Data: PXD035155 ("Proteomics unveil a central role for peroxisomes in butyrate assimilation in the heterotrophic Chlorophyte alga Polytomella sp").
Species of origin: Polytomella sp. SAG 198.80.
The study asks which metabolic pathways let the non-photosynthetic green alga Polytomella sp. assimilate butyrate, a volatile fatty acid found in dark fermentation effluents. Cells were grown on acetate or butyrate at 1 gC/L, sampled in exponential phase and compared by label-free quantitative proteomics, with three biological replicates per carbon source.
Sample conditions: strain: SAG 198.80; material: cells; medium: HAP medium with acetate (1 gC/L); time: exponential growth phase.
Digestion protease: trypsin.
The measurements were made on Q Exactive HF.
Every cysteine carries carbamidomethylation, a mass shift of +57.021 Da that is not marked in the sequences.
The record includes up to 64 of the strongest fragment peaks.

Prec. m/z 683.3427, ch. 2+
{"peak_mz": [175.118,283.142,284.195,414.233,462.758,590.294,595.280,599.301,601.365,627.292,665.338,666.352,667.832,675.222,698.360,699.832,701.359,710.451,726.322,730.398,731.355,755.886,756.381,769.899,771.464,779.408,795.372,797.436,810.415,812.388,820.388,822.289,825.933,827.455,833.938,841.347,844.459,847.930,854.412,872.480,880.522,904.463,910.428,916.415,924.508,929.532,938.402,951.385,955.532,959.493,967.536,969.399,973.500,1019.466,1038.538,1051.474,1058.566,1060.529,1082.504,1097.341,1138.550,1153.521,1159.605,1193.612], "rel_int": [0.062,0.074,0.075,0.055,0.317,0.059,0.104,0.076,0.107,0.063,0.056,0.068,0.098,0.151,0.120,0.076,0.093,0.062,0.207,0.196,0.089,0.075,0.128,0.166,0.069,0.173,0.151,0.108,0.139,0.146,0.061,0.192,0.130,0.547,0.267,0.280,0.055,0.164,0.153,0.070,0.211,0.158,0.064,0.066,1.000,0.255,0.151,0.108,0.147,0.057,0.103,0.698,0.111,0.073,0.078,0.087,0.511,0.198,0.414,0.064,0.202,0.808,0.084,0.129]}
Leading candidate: VLAIQDMGFSER
Confidence in the match: high
Next best: none close
Chemical formula: C59H96N16O19S
Monoisotopic mass: 1364.6758 Da
Matched intensity: 22%
Bonds covered: 7 of 11
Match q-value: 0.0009
Protein match: Ubiquitinyl hydrolase 1 (PPAR00522_LOCUS19978, A0A7S0VGW1)
What each peak is: 1153.521 [y10]; 969.399 [y8]; 841.347 [y7]; 726.322 [y6]; 810.415 [b8-H2O]; 951.385 [y8-H2O]; 595.280 [y5]; 284.195 [b3]; 175.118 [y1]